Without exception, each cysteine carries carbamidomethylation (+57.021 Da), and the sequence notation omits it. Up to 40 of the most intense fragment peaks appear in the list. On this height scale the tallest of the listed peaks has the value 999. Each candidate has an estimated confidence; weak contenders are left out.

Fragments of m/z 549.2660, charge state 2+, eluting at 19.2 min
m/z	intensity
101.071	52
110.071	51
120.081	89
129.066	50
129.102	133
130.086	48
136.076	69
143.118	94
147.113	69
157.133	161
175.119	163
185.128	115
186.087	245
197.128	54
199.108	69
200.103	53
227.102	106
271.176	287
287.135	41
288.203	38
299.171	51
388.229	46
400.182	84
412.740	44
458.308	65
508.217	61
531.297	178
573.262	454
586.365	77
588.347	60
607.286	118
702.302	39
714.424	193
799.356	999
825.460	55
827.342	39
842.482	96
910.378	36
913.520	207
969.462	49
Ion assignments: a2 at 101.071; b2 at 129.066; y1 at 175.119; b3 at 186.087; PE-28 internal at 199.108; PE internal at 227.102; a4 at 271.176; y5^2 at 287.135; b4 at 299.171; y7^2 at 400.182; y5 at 573.262; y6 at 702.302; y7 at 799.356; y9 at 969.462
Putative peptide: GAGLPEPGEDR, 0.99
PTMs: none | Molecular formula: C45H72N14O18 | Error: +2.3 ppm | Cleavages seen: 6 of 10 | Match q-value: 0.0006 | Source protein: Coiled-coil domain-containing protein 9B (CCDC9B, Q6ZUT6) | Neutral mass: 1096.517 Da

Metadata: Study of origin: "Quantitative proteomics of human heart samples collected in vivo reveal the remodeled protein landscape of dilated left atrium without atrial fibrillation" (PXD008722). Organism: Homo sapiens. The digestion used trypsin. Instrument used: Q Exactive. Fragmentation used: HCD.